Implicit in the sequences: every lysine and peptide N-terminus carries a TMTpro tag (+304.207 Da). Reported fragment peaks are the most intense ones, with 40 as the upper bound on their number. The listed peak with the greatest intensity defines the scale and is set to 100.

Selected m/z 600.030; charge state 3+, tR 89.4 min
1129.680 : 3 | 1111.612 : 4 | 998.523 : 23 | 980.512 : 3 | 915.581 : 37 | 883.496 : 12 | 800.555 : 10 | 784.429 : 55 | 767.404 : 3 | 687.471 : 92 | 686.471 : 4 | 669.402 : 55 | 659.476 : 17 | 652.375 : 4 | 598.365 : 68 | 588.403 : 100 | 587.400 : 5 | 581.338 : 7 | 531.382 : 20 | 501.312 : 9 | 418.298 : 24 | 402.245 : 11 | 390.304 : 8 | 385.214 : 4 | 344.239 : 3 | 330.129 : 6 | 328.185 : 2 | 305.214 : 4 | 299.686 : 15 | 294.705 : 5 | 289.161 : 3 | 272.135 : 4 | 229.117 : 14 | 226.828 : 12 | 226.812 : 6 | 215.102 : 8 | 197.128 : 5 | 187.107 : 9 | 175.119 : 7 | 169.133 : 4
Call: LLGVLDVDAPVLNR
Match probability: 99%
Other contenders: none in contention
Calculated monoisotopic mass: 1797.0685 Da
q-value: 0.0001
Taxon: Bdellovibrio bacteriovorus
Precursor neutral mass: 1797.068 Da
Marked peaks:
169.133,int PV-CO
175.119,y1
187.107,int DV-CO
197.128,int PV
215.102,int DV
229.117,int LD
272.135,y2-NH3
289.161,y2
299.686,y5++
305.214,tag ion
328.185,int VLD
330.129,int DVD
385.214,y3-NH3
390.304,a1
402.245,y3
418.298,b1
501.312,y4
531.382,b2
581.338,y5-NH3
588.403,b3
598.365,y5
652.375,y6-NH3
659.476,a4
669.402,y6
687.471,b4
767.404,y7-NH3
784.429,y7
800.555,b5
883.496,y8
915.581,b6
980.512,y9-H2O
998.523,y9
1111.612,y10
1129.680,b8

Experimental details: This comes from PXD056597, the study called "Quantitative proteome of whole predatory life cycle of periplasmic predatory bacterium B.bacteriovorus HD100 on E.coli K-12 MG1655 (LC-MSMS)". Organism of origin: Bdellovibrio bacteriovorus HD100. The sample: strain: HD100 and K-12 MG1655; material: cell pellet; genotype: wild type; medium: Ca/HEPES buffer. The digest was prepared with trypsin. The mass spectrometer used for acquisition was Orbitrap Fusion Lumos.